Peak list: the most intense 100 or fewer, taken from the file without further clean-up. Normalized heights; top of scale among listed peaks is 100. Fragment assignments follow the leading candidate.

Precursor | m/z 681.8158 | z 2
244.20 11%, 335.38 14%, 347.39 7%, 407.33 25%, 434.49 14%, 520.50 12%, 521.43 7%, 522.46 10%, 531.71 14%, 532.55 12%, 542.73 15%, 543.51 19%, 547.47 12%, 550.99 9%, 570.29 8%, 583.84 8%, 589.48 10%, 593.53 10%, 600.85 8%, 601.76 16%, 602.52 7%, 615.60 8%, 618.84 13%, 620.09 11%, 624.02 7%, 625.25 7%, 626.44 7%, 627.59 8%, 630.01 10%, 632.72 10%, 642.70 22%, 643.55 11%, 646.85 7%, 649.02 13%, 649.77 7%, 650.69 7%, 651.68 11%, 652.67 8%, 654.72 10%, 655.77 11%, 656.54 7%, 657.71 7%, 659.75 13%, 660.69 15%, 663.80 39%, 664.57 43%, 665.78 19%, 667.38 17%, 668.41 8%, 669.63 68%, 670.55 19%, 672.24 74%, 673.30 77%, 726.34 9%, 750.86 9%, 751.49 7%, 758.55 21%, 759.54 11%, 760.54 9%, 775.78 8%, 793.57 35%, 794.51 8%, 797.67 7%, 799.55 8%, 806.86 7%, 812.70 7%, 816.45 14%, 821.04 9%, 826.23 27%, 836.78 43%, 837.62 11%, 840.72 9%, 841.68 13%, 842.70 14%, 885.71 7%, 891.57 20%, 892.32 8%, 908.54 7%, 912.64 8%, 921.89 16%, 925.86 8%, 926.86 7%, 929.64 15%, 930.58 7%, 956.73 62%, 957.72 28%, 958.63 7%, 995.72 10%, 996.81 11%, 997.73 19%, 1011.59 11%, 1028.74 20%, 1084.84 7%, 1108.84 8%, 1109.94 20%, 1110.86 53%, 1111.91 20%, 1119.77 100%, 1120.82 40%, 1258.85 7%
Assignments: 244.20: b(2), 335.38: y(3), 407.33: b(3), 434.49: y(4), 547.47: y(5), 570.29: b(4), 667.38: b(5)-H2O, 673.30: precursor-H2O++, 793.57: y(7), 794.51: y(7) iso1, 799.55: b(6)-NH3, 816.45: b(6), 912.64: b(7)-NH3, 929.64: b(7), 930.58: b(7) iso1, 956.73: y(8), 957.72: y(8) iso1, 1011.59: b(8)-NH3, 1028.74: b(8), 1119.77: y(9), 1120.82: y(9) iso1
Best match: NEYYDMIVSTK
Confidence: confident, 99%
Modifications: none; Elemental formula: C60H91N13O21S; Precursor mass error: -0.2 ppm; Bond coverage: 6 of 10; Observed mass: 1361.617 Da

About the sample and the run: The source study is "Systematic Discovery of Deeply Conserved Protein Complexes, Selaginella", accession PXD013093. The sample was obtained from Selaginella moellendorffii. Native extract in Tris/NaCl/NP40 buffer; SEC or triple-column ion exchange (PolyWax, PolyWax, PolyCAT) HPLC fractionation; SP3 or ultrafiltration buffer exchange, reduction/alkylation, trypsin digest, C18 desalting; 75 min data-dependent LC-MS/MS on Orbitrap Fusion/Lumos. Experimental condition: run type: fraction series; material: green tissue; extract: native protein extract, size exclusion chromatography; fraction: SEC fraction 04. Proteolysis: trypsin. Measurements were performed with Orbitrap Fusion Lumos as the instrument. Fragment m/z values are accurate only to about 0.5.